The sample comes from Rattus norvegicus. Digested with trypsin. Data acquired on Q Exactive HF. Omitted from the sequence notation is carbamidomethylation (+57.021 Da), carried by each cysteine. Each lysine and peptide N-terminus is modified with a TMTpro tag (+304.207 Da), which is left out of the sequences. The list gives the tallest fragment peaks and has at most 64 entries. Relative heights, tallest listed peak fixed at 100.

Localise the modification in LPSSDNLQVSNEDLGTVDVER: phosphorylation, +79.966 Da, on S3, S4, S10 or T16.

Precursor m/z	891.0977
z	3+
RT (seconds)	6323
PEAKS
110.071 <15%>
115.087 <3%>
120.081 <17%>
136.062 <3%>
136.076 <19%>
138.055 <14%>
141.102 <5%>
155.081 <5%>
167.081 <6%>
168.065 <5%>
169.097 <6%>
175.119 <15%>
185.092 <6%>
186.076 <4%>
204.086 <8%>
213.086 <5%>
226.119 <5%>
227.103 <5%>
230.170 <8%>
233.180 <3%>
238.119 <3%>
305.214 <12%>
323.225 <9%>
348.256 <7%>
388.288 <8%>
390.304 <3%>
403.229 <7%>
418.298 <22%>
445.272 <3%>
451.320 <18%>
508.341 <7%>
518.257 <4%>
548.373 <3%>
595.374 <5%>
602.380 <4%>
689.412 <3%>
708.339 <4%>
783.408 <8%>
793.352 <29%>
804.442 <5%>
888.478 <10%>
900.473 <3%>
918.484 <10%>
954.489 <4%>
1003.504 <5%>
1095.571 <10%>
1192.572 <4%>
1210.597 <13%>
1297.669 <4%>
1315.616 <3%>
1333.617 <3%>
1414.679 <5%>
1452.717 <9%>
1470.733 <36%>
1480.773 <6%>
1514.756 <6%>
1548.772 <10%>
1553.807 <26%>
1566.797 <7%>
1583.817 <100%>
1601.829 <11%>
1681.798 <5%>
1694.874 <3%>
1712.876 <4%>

On the basis of b4 at 689.412, b5 at 804.442 and b6 at 918.484, the site that fits is S10, not S4. Checked against y8 at 888.478 and y9 at 1003.504: S10 fits, no fit for T16. The signal assigned to b3 at 602.380, b5 at 804.442 and b6 at 918.484 is compatible with S10 and not with S3. The site of modification is S10; the peptide is LPSSDNLQVS(+79.97)NEDLGTVDVER.

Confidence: 99%
Interpreted peaks: 418.298 (b1) | 175.119 (y1) | 305.214 (tag ion) | 918.484 (b6) | 888.478 (y8) | 403.229 (y3) | 1414.679 (y13-H3PO4) | 804.442 (b5) | 1003.504 (y9) | 602.380 (b3) | 518.257 (y4) | 1315.616 (y12-H3PO4) | 689.412 (b4) | 900.473 (b6-H2O) | 390.304 (a1)